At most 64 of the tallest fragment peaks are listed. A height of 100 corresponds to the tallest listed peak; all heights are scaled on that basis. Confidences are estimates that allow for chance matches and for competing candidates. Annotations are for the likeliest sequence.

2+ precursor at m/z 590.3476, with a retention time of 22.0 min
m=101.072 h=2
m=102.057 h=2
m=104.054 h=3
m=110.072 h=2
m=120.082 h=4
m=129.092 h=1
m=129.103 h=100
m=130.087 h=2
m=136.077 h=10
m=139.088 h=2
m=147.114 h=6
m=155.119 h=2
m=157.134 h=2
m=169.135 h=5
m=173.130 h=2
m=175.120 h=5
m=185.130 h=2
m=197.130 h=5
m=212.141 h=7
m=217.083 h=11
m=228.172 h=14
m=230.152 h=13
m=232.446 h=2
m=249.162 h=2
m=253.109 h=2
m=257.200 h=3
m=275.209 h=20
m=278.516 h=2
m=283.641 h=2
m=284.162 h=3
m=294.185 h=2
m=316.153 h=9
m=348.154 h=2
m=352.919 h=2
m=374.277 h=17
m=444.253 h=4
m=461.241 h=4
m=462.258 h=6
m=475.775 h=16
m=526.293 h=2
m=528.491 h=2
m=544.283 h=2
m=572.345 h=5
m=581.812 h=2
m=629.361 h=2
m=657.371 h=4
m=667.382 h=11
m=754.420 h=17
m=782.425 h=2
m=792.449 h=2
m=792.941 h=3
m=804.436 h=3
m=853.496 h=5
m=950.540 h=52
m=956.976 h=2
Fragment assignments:
- 129.103: y1-H2O
- 950.540: y8
- 754.420: y6
- 475.775: y8++
- 230.152: b2
- 667.382: y5
- 136.077: immonium Y
- 212.141: b2-H2O
- 147.114: y1
- 853.496: y7
- 657.371: internal PVSPYI
- 461.241: internal SPYI
- 120.082: immonium F
- 284.162: internal PVS
- 544.283: internal PVSPY
- 130.087: y1-NH3
- 294.185: y2
First choice: TKPVSPYIFK, probability 0.99
Chemical formula: C58H90N12O14
Matched intensity: 63%
Backbone bonds with an ion: 6 of 9
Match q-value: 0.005
Protein match: ABC transporter substrate-binding protein (C3Y92_04310, A0A4P6HI77)
Protein positions: 129-138
Residues the ladder does not order: T1-K2, P6-I8

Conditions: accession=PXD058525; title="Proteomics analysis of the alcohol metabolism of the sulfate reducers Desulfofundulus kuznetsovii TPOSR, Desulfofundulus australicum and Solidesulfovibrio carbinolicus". The sample: material: cells; genotype: wild type; treatment: electron donor: ethanol; dose: 20 mM; medium: sulfate basal medium with cobalt and vitamin B12; time: mid-exponential phase. The protease used was trypsin. Mass spectrometer Orbitrap Exploris 480, fragmentation HCD.